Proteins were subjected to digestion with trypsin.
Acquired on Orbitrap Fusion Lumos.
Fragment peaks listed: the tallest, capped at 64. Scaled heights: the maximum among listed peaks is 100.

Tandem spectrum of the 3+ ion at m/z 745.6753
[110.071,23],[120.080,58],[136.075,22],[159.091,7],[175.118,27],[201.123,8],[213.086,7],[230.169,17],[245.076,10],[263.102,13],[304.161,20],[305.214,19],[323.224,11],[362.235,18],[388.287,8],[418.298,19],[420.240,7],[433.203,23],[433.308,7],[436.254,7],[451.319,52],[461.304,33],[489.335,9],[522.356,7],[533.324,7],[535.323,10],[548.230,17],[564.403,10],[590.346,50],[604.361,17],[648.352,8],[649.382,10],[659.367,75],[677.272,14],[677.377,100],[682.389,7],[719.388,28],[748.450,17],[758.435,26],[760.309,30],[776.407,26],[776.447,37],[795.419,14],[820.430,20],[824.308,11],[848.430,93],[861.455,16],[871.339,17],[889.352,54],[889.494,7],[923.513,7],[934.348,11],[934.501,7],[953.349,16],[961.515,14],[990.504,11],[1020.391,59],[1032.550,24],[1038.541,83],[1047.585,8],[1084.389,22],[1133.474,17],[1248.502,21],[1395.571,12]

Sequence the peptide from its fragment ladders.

With a charge of 3+, the precursor at m/z 745.6753 amounts to 2234.004 Da as a neutral molecule.

Reading from the C-terminal end, the y series starts at water plus a proton (19.018):
y1 175.118: +156.100 = R
y2 304.161: +129.043 = E
y3 433.203: +129.042 = E
y4 548.230: +115.027 = D
y5 677.272: +129.042 = E
y6 824.308: +147.036 = M(+15.99)
y7 953.349: +129.041 = E
y8 1084.389: +131.040 = M
From the last y ion up to MH+: 1150.62 = a gap, left open

b-ion series, N-terminus onward, starting at 1.007 (a proton):
b1 362.235: +361.228 = G with the terminal +304.21
b2 461.304: +99.069 = V
b3 590.346: +129.042 = E
b4 677.377: +87.031 = S
b5 776.447: +99.070 = V
b6 923.513: +147.066 = F
b7 1038.541: +115.028 = D

The complement of y 1084.389 lies 113.09 from b 1038.541: L/I

Sequence matched: [+304.2071]-GVESVFDIMEM[+15.9949]EDEER (theoretical mass 2234.004 Da). The masses do not tell L from I, so that choice is not read from the ladders.

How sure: 99%
Ion assignments: 120.080 immonium F | 175.118 y1 | 245.076 int. ED | 263.102 int. FD | 304.161 y2 | 305.214 whole tag | 362.235 b1 | 433.203 y3 | 433.308 a2 | 461.304 b2 | 548.230 y4 | 590.346 b3 | 649.382 a4 | 659.367 b4-H2O | 677.272 y5 | 677.377 b4 | 748.450 a5 | 758.435 b5-H2O | 760.309 y6-CH4SO | 776.447 b5 | 824.308 y6 | 889.352 y7-CH4SO | 923.513 b6 | 953.349 y7 | 1020.391 y8-CH4SO | 1038.541 b7 | 1084.389 y8 | 1133.474 y9-CH4SO | 1248.502 y10-CH4SO | 1395.571 y11-CH4SO
Likely also present: [+304.2071]-EAEAAIYHLQLFEELR [z=3] - 776.407 b5 | 889.494 b6 | 934.501 y7 | 1047.585 y8